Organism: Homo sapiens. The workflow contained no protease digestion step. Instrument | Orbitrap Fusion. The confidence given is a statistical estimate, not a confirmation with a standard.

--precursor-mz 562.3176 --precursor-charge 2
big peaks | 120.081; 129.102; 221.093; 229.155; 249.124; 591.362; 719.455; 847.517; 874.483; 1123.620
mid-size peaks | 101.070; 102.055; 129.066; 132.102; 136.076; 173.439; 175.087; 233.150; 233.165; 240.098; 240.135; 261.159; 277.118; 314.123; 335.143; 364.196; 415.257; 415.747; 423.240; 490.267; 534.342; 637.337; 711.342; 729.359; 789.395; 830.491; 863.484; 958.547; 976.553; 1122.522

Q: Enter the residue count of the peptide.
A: It contains 9 residues.

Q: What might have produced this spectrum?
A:
1) FEQKGFRLV: 0.99

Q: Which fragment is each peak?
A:
y4 534.342
y5 591.362
y6 719.455
y7 847.517
y8 976.553
b2 277.118
y7-NH3 830.491
y7-NH3(2+) 415.747
y8-H2O 958.547
a2 249.124
parent 1123.620
Q immonium 101.070
E immonium 102.055
F immonium 120.081

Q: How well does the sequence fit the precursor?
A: The m/z should be 562.3166 in theory, so the error is +1.8 ppm.

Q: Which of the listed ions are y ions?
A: y4, y5, y6, y7 and y8.

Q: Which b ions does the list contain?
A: b2.

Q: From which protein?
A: Putative nucleoside diphosphate kinase (NME2P1, O60361), residues 13 to 21 (not unique: other genes encoding it, 2).